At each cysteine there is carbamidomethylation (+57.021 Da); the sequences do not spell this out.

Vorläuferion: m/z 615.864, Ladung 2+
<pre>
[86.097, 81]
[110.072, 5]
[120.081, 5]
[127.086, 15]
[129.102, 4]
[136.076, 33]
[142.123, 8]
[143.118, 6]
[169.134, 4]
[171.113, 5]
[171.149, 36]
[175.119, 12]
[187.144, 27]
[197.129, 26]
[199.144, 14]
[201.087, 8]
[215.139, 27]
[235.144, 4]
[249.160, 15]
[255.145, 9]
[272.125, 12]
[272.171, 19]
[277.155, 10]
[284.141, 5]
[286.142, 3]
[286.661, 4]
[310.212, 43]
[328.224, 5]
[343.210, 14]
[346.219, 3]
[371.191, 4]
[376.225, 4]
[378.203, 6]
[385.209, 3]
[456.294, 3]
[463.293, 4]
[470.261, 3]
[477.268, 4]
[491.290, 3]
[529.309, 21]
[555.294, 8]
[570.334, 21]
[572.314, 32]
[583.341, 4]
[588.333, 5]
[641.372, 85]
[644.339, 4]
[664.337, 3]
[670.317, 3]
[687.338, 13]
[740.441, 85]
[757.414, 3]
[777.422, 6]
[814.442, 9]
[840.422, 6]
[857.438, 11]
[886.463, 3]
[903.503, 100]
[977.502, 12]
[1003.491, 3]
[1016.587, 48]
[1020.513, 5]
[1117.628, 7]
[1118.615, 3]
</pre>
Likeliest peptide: LTLYVANLAPR
Assignment confidence: firm
Lower-ranked matches: none
Modifications: none; Chemical formula: C57H95N15O15; Calculated mass: 1229.7132 Da; Share of listed intensity explained: 69%; Backbone bonds with an ion: 10 of 10; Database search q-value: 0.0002; Species: Pseudomonas aeruginosa; Measured neutral mass: 1229.713 Da; Order taken from the database: none
Ions assigned: 86.097 is imm. L/I, 136.076 is imm. Y, 143.118 is internal VA-CO, 171.113 is internal VA, 175.119 is y(1)+, 187.144 is a(2)+, 197.129 is b(2)-H2O+, 215.139 is b(2)+, 255.145 is y(2)-NH3+, 272.171 is y(2)+, 277.155 is y(5)-NH3++, 310.212 is b(3)-H2O+, 328.224 is b(3)+, 343.210 is y(3)+, 376.225 is internal LYV, 378.203 is internal TLY, 456.294 is y(4)+, 463.293 is a(4)+, 477.268 is internal TLYV, 491.290 is b(4)+, 570.334 is y(5)+, 641.372 is y(6)+, 740.441 is y(7)+, 903.503 is y(8)+, 1016.587 is y(9)+, 1117.628 is y(10)+

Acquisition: Organism of origin: Pseudomonas aeruginosa BWHPSA046. Recorded for this sample: strain: PAO1; material: total cell lysate; extract: streptavidin enrichment of desthiobiotin-clicked proteins. Proteolysis was carried out with trypsin. The instrument in this experiment was Q Exactive Plus. These are deconvoluted peaks, so an ion of higher charge, the precursor included, can appear at its 1+ m/z.